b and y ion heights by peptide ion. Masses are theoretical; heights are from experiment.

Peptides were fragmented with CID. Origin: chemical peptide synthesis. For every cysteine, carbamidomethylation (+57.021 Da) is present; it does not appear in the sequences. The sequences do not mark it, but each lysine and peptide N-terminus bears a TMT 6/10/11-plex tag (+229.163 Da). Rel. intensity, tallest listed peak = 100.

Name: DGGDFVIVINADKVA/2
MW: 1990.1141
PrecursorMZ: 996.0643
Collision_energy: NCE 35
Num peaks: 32
345.197 7 b1
402.219 3 b2
459.240 5 b3
529.824 1 y8²⁺
546.381 43 y3
574.267 55 b4
586.366 1 y9²⁺
635.900 3 y10²⁺
661.408 9 y4
709.434 3 y11²⁺
721.335 24 b5
732.445 20 y5
766.948 17 y12²⁺
795.459 6 y13²⁺
820.404 44 b6
823.969 7 y14²⁺
846.488 28 y6
902.006 44 b13²⁺
933.488 43 b7
951.540 100 b14²⁺
959.572 38 y7
1032.556 30 b8
1058.641 31 y8
1145.640 21 b9
1171.725 27 y9
1259.683 5 b10
1270.793 9 y10
1330.720 4 b11
1417.862 29 y11
1445.747 29 b12
1532.889 1 y12
1646.932 6 y14

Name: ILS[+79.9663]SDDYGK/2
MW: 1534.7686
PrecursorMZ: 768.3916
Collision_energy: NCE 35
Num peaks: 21
343.254 20 b1
356.197 2 y4²⁺
376.276 100 y1
413.711 5 y5²⁺
433.297 12 y2
456.338 13 b2
457.227 3 y6²⁺
540.726 7 y7²⁺
596.361 43 y3
597.268 16 y8²⁺
623.337 10 b3
710.369 97 b4
711.387 76 y4
825.396 17 b5
826.414 12 y5
913.446 27 y6
940.423 18 b6
1080.445 10 y7
1103.486 6 b7
1160.507 12 b8
1193.529 5 y8

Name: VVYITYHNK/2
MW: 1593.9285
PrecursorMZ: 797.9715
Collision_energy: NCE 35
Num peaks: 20
329.239 47 b1
376.276 35 y1
428.307 60 b2
490.319 54 y2
502.790 8 y6²⁺
584.322 12 y7²⁺
591.370 85 b3
610.337 4 b8²⁺
627.378 78 y3
633.856 13 y8²⁺
704.454 91 b4
790.441 100 y4
805.502 24 b5
891.489 96 y5
968.565 30 b6
1004.573 54 y6
1105.624 34 b7
1167.636 74 y7
1219.667 21 b8
1266.704 62 y8

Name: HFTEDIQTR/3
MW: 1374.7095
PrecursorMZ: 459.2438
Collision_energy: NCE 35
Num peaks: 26
175.119 4 y1
184.118 1 b1²⁺
257.652 10 b2²⁺
259.158 5 y4²⁺
276.167 15 y2
308.176 52 b3²⁺
316.672 2 y5²⁺
367.229 51 b1
372.698 36 b4²⁺
381.193 1 y6²⁺
404.225 55 y3
430.211 100 b5²⁺
431.717 12 y7²⁺
486.753 7 b6²⁺
505.251 8 y8²⁺
514.298 22 b2
517.309 34 y4
550.782 8 b7²⁺
601.306 2 b8²⁺
615.345 12 b3
632.336 64 y5
744.388 7 b4
761.379 45 y6
859.415 10 b5
862.427 8 y7
972.499 1 b6

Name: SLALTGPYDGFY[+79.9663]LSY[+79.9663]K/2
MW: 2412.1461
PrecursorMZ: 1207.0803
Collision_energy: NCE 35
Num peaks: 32
376.276 11 y1
430.286 10 b2
501.323 20 b3
614.407 19 b4
619.305 5 y2
691.288 2 y8²⁺
706.337 11 y3
715.455 20 b5
772.477 14 b6
819.422 17 y4
821.346 5 y10²⁺
849.856 4 y11²⁺
869.529 4 b7
900.380 4 y12²⁺
956.922 4 y13²⁺
992.441 6 y14²⁺
1032.593 16 b8
1062.451 6 y5
1147.620 100 b9
1209.520 2 y6
1266.541 87 y7
1351.710 7 b11
1381.568 7 y8
1544.631 9 y9
1594.739 6 b12
1641.684 5 y10
1698.706 13 y11
1707.823 2 b13
1794.855 3 b14
1799.753 8 y12
1912.837 4 y13
1983.874 3 y14

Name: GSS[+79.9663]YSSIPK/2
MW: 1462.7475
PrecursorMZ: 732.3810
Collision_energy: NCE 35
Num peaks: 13
287.192 2 b1
374.224 2 b2
376.276 8 y1
473.328 100 y2
541.222 3 b3
586.413 8 y3
673.445 16 y4
704.285 2 b4
760.477 9 y5
791.317 4 b5
923.540 29 y6
991.434 8 b7
1088.486 1 b8

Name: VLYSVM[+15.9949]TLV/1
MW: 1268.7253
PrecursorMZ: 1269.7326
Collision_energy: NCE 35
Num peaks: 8
442.323 11 b2
605.386 23 b3
692.418 24 b4
791.486 43 b5
938.522 27 b6
941.501 3 y8
1039.570 49 b7
1152.654 100 b8

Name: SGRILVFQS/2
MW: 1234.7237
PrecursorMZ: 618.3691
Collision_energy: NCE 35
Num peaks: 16
234.108 3 y2
317.202 2 b1
322.208 2 b4²⁺
374.224 1 b2
378.750 11 b5²⁺
381.177 3 y3
428.284 15 b6²⁺
480.245 2 y4
501.819 35 b7²⁺
530.325 5 b3
565.848 100 b8²⁺
643.409 2 b4
756.493 7 b5
855.561 18 b6
919.536 5 y8
1002.630 15 b7

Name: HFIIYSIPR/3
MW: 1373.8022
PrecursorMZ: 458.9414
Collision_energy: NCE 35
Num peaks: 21
136.589 5 y2²⁺
175.119 1 y1
257.652 8 b2²⁺
272.172 12 y2
314.194 50 b3²⁺
318.179 24 y5²⁺
367.229 9 b1
370.736 100 b4²⁺
374.721 15 y6²⁺
385.256 22 y3
431.263 5 y7²⁺
452.268 13 b5²⁺
472.288 76 y4
495.784 13 b6²⁺
504.797 2 y8²⁺
514.298 29 b2
627.382 67 b3
635.351 99 y5
740.466 31 b4
748.435 45 y6
861.519 1 y7